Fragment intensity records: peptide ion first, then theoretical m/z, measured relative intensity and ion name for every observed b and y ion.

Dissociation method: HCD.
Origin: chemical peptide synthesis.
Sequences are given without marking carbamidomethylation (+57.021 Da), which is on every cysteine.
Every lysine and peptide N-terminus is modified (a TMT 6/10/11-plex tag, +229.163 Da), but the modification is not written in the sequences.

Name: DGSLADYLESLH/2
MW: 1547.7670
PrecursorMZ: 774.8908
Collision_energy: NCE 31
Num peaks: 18
156.077 999 y1
269.161 160 y2
345.197 410 b1
356.193 170 y3
402.219 10 b2
485.235 70 y4
489.251 10 b3
598.320 30 y5
602.335 50 b4
673.372 60 b5
761.383 50 y6
788.399 400 b6
951.462 240 b7
1064.546 90 b8
1193.589 100 b9
1204.584 40 y11
1280.621 110 b10
1393.705 80 b11

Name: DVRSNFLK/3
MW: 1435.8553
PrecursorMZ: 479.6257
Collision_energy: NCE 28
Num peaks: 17
245.184 10 y2²⁺
300.687 100 b3²⁺
344.203 20 b4²⁺
345.197 490 b1
376.276 460 y1
401.224 40 b5²⁺
444.266 70 b2
474.759 50 b6²⁺
489.360 310 y2
497.306 20 y6²⁺
531.301 50 b7²⁺
546.840 999 y7²⁺
636.428 90 y3
687.399 10 b4
750.471 40 y4
837.503 70 y5
1061.594 10 b7

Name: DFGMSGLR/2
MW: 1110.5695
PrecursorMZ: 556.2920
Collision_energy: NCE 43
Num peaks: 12
175.119 979 y1
288.203 60 y2
345.197 509 b1
432.257 100 y4
492.266 190 b2
549.287 739 b3
563.297 60 y5
620.318 120 y6
680.328 320 b4
767.387 999 y7
824.381 430 b6
937.465 80 b7

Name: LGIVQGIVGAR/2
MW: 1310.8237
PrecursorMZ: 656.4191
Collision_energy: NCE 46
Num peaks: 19
175.119 829 y1
246.156 120 y2
303.178 170 y3
343.254 390 b1
400.276 839 b2
402.246 160 y4
513.360 999 b3
515.330 60 y5
572.352 190 y6
612.428 569 b4
700.410 130 y7
740.487 360 b5
797.508 709 b6
799.478 180 y8
910.592 100 b7
912.562 50 y9
969.584 290 y10
1009.661 10 b8
1066.682 10 b9

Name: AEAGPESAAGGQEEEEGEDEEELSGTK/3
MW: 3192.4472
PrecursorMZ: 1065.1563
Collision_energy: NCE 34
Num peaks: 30
301.207 88 b1
376.276 538 y1
430.250 230 b2
477.323 230 y2
501.287 230 b3
534.345 724 y3
558.308 373 b4
621.377 999 y4
734.461 439 y5
784.404 373 b6
863.504 285 y6
871.436 307 b7
942.473 593 b8
992.546 241 y7
1013.510 670 b9
1070.532 263 b10
1121.589 154 y8
1127.553 187 b11
1236.616 220 y9
1255.612 263 b12
1365.658 88 y10
1384.654 165 b13
1422.680 263 y11
1513.697 154 b14
1551.722 77 y12
1642.739 143 b15
1680.765 44 y13
1771.782 110 b16
1809.807 44 y14
1957.846 55 b18

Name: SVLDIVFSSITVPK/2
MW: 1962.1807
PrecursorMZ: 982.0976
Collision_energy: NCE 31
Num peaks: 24
317.202 50 b1
376.276 40 y1
416.271 90 b2
473.328 999 y2
529.355 80 b3
572.397 100 y3
644.382 350 b4
673.445 140 y4
757.466 220 b5
786.529 40 y5
856.534 260 b6
873.561 50 y6
960.593 110 y7
1003.603 120 b7
1090.635 80 b8
1107.661 120 y8
1177.667 50 b9
1206.729 80 y9
1290.751 50 b10
1319.814 70 y10
1391.798 90 b11
1434.841 30 y11
1490.867 50 b12
1547.925 20 y12

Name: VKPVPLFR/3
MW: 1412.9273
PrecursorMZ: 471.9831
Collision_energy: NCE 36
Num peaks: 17
175.119 480 y1
322.187 30 y2
329.239 140 b1
343.752 390 b2²⁺
392.278 60 b3²⁺
435.271 20 y3
441.812 999 b4²⁺
490.339 80 b5²⁺
532.324 210 y4
543.355 300 y7²⁺
546.881 549 b6²⁺
620.415 120 b7²⁺
686.497 30 b2
728.445 380 y6
882.618 60 b4
1085.703 30 y7
1092.755 20 b6